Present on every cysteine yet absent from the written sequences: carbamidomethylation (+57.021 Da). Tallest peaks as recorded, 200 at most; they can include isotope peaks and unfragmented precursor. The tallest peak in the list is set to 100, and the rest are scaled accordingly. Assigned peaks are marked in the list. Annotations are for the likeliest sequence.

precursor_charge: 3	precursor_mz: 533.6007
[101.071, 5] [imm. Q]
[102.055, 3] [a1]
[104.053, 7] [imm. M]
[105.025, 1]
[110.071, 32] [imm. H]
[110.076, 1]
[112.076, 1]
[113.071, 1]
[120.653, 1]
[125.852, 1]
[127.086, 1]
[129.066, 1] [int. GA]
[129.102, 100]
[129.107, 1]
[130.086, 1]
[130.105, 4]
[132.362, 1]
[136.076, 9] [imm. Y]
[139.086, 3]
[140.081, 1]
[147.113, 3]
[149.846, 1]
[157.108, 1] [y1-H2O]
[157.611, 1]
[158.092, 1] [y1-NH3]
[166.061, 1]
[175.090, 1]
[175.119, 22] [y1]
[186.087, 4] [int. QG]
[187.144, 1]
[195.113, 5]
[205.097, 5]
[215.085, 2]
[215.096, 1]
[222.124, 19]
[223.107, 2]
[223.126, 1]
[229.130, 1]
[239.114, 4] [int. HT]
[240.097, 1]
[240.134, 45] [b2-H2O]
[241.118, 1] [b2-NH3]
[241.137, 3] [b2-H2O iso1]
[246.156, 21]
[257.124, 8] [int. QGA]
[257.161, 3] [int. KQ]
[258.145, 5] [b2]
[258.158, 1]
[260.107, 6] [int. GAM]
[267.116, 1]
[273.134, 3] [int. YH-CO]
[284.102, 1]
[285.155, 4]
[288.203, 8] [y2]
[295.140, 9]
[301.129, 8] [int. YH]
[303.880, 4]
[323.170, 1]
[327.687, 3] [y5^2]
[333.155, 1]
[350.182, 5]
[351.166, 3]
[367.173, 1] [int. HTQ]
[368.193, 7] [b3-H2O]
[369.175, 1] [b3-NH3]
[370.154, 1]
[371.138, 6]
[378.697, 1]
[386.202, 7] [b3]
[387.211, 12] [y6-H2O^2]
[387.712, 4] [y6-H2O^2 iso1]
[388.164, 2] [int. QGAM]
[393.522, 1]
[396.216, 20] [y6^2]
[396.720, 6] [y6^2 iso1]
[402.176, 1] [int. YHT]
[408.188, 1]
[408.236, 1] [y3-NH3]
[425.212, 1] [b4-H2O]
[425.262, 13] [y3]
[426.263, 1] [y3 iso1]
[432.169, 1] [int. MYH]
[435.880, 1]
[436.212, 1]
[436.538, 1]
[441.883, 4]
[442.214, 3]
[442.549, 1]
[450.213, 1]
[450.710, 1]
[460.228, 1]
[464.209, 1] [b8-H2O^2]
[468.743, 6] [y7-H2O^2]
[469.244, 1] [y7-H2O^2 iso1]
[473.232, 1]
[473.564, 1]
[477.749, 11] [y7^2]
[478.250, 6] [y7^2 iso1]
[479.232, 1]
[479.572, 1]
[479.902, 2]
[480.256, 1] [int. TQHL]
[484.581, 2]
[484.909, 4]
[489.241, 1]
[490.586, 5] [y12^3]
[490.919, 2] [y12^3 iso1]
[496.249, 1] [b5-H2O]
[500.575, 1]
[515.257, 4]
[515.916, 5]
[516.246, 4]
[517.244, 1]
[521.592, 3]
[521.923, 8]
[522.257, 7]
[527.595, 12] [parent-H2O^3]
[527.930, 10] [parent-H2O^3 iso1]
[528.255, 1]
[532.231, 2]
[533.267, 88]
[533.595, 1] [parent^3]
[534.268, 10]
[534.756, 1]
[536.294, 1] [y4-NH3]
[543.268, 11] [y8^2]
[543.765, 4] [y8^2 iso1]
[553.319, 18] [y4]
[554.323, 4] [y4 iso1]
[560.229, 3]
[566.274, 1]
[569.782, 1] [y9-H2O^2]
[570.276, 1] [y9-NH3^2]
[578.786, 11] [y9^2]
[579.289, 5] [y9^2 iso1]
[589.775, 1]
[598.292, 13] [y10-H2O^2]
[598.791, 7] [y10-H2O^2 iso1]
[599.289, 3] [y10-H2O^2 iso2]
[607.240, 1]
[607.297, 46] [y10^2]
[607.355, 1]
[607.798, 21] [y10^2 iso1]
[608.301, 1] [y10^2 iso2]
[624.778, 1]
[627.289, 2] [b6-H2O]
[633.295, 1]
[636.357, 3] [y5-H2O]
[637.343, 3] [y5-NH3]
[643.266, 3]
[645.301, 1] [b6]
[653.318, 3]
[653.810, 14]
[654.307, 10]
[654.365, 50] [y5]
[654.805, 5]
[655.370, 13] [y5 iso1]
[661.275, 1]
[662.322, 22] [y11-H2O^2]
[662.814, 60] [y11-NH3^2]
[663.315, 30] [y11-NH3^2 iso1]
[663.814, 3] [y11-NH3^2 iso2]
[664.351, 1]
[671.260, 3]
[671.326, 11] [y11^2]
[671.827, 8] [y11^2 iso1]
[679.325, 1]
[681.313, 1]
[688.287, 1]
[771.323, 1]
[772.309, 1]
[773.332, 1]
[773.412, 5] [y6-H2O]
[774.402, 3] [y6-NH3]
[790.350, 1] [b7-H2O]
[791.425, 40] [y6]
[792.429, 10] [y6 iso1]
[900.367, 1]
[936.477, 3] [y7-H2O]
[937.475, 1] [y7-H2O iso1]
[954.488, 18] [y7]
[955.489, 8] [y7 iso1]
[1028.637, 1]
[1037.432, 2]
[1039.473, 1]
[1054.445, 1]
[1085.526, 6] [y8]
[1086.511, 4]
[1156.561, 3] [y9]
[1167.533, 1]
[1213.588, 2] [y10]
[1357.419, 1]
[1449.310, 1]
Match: EKQGAMYHTQHLR (0.99)
Modified residues: none; Chemical formula: C68H107N23O20S; Mass error: +1.2 ppm; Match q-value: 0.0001; From protein: Tensin-1 (TNS1, Q9HBL0); Protein positions: 577-589; Measured neutral mass: 1597.780 Da

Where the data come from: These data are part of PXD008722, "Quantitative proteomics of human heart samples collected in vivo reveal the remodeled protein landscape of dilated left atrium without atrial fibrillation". The sample comes from Homo sapiens. The sample: material: right atrium biopsy; clinical group: mitral valve regurgitation; fraction: 5. Digestion of the proteins employed trypsin. MS2 spectra: HCD, acquired on Q Exactive.